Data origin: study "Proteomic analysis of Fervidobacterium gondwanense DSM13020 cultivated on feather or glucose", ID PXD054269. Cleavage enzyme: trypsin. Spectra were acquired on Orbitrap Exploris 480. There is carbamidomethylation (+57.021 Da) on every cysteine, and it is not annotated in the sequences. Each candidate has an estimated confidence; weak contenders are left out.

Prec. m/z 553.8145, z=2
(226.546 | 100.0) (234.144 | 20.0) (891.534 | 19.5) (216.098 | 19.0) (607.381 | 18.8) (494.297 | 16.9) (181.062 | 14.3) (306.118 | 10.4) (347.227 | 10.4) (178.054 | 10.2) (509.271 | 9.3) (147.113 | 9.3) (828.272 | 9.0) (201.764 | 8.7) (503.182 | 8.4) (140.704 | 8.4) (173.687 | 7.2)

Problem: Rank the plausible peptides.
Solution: SQGNIIFLSK (prob. 0.99)

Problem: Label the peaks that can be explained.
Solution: y2 at 234.14 | y8 at 891.53 | b2 at 216.10 | y5 at 607.38 | y4 at 494.30 | y3 at 347.23 | y1 at 147.11